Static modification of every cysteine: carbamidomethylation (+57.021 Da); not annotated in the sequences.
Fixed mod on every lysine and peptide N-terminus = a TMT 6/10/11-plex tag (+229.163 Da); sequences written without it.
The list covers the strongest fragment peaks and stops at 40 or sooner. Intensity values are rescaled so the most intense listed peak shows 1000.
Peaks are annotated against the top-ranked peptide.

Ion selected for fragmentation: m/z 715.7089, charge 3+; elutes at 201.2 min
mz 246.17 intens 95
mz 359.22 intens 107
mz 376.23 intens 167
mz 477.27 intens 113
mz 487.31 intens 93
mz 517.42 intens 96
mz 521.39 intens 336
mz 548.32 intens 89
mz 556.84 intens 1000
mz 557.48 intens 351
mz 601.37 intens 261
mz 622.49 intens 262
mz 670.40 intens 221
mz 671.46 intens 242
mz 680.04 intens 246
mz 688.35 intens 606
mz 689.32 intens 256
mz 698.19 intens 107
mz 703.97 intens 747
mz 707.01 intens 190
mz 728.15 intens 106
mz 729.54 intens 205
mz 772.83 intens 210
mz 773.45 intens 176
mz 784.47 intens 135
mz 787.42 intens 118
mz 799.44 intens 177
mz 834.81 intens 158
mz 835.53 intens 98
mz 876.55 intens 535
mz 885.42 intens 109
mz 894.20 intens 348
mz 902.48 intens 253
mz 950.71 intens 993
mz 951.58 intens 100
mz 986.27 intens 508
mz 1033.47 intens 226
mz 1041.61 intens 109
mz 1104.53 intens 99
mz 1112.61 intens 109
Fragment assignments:
246.17: y2 +AR
359.22: y3 +L
487.31: y4 +Q
601.37: y5 +N
688.35: y6 +S
787.42: y7 +V
902.48: y8 +D
1033.47: y9 +M
517.42: y9^2
1104.53: y10 +A
670.40: b4
799.44: b5 +E
1041.61: b7 +NQ
521.39: b7^2
1112.61: b8 +A
556.84: b8^2
622.49: b9^2 +M
680.04: b10^2 +D
772.83: b12^2 +VS
894.20: b14^2 +NQ
950.71: b15^2 +L
986.27: b16^2 +A
729.54: b11^2 or y13-18^2
689.32: y6 isotope
ID: VDILENQAMDVSNQLAR
Chance of being right: 99%
Chemical formula: C87[13C]4H154N25[15N]O31S
Explained intensity: 67%

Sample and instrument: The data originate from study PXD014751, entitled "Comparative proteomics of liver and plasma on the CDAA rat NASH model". The biological source of the sample is Rattus norvegicus. Rats were fed a choline-deficient L-amino acid-defined (CDAA) diet with cholesterol to induce NASH or a choline-supplemented (CSAA) control diet, and liver and plasma were profiled by TMT proteomics at 12 weeks to find fibrosis-predictive plasma biomarkers. Healthy and diseased animals were distributed equally across TMT plexes, and the results were integrated with liver RNA-Seq and histology. Recorded for this sample: strain: Han Wistar (RjHan:WI); time: 12 weeks on diet; diet: CDAA and CSAA animals mixed in one TMT plex. The digestion used trypsin. The measurements used Orbitrap Fusion Lumos as the mass spectrometer and CID for fragmentation. Fragment tolerance: 0.5 m/z.